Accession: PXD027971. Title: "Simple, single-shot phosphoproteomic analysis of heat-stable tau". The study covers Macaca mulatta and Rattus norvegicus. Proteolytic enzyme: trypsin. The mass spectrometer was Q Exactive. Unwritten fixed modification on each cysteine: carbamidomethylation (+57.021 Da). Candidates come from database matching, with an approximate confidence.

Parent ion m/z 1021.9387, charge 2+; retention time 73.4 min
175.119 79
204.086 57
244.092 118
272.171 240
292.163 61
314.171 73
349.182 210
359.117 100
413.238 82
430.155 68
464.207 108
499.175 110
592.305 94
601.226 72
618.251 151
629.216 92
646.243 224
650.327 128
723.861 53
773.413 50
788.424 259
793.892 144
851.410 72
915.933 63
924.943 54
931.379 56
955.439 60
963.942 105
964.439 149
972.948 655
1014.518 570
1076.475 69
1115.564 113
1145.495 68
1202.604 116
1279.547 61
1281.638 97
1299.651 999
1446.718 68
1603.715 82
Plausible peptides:
1. NEDAS[Phospho]FPSTPEPVKDSSR, 0.99
Modified residues: phosphorylation on S5 | Theoretical neutral mass: 2041.8630 Da | Precursor error: -0.1 ppm | From protein: Reticulon-4 (Rtn4, Q9JK11) | Stretches of unproven order: N1-E2, P10-E11, P12-V13
Identified fragments: 175.119 = y1; 349.182 = y3; 464.207 = y4; 592.305 = y5; 788.424 = y7; 1014.518 = y9; 1115.564 = y10; 1202.604 = y11; 1299.651 = y12; 650.327 = y12^2+; 1446.718 = y13; 723.861 = y13^2+; 244.092 = b2; 359.117 = b3; 430.155 = b4; 1281.638 = y12-H2O; 793.892 = y15-H3PO4^2+; 851.410 = y16-H3PO4^2+; 915.933 = y17-H3PO4^2+; 499.175 = b5-H3PO4; 646.243 = b6-H3PO4; 931.379 = b9-H3PO4; 972.948 = parent-H3PO4^2+